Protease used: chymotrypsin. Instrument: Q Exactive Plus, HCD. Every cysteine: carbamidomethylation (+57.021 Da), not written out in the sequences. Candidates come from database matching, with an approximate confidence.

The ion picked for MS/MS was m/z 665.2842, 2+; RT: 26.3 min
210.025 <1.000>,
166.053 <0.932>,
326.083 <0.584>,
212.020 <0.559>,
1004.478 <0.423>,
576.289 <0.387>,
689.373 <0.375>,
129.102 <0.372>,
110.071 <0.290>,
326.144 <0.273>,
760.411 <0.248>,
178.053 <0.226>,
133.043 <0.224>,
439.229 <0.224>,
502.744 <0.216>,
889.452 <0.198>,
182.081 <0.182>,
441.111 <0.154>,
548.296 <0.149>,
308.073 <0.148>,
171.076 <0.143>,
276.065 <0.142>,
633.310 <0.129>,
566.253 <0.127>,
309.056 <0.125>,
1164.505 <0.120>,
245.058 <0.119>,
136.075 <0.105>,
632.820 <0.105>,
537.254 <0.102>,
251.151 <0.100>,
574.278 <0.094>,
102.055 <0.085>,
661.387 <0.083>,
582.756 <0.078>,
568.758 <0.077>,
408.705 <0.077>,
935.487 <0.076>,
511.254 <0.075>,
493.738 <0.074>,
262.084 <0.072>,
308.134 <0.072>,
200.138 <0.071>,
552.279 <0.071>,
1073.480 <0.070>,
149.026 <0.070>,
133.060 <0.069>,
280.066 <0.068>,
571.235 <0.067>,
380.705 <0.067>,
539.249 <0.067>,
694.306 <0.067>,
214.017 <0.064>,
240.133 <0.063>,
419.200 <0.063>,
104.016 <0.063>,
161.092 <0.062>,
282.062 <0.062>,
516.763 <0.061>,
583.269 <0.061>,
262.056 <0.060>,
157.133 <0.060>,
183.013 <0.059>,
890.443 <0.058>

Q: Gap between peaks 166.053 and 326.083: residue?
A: The gap is 160.030, which matches cysteine (C) with carbamidomethylation, residue mass 160.031.

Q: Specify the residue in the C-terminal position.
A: Methionine, symbol M.

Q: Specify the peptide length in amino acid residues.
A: Residues: 11.

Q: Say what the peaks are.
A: y1 +M(+15.99) at 166.053, y2 +C at 326.083, y3 +D at 441.111, y9(2+) at 571.235, b3 +STH at 326.144, b4 +L at 439.229, b5 +H at 576.289, b6 +L at 689.373, b7 +A at 760.411, b7(2+) at 380.705, b8 +E at 889.452, b9 +D at 1004.478, b9(2+) at 502.744, b10 +C at 1164.505, b10(2+) at 582.756, y2-CH4SO at 262.084, y2-H2O at 308.073, b2-H2O at 171.076, b3-H2O at 308.134, b9-H2O(2+) at 493.738, a2 at 161.092, a5 at 548.296, internal-HL at 251.151, internal-DC at 276.065, E immonium at 102.055, H immonium at 110.071, C(cam) immonium at 133.043

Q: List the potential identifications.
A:
- STHLHLAEDCM(+15.99): 99%

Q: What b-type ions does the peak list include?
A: b3, b4, b5, b6, b7, b8, b9 and b10.